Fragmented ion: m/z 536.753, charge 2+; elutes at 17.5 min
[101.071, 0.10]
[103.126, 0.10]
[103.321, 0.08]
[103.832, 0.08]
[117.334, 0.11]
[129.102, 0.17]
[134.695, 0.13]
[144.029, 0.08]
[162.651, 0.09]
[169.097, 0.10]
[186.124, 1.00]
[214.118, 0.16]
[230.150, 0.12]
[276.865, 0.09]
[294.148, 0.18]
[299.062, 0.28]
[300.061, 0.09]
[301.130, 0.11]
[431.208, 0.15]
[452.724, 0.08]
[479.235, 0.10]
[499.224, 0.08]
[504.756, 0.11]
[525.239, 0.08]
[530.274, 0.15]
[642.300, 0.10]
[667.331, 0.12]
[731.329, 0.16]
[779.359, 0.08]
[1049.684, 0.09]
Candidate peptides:
1) NVQHYHM[+15.9949]K (confidence 99%)
PTMs: oxidation on M7; Chemical formula: C46H69N15O13S; Backbone bonds with an ion: 5 of 7; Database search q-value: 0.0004; Source protein: Peptidoglycan recognition protein 1 (PGLYRP1, O75594); Protein positions: 79-86; Precursor neutral mass: 1071.491 Da; Order not fixed by the main ion series: N1-V2, M7-K8
Assignments:
* 294.148 = y2
* 431.208 = y3
* 731.329 = y5
* 214.118 = b2
* 479.235 = b4
* 642.300 = b5
* 779.359 = b6
* 129.102 = y1-H2O
* 230.150 = y2-CH4SO
* 530.274 = y4-CH4SO
* 667.331 = y5-CH4SO
* 186.124 = a2
* 504.756 = parent-CH4SO^2+
* 301.130 = HY internal
* 101.071 = imm Q

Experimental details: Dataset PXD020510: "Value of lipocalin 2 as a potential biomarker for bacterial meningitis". The sample under study is from Homo sapiens. Experimental condition: material: cerebrospinal fluid. enzyme=trypsin. Instrument = Q Exactive HF.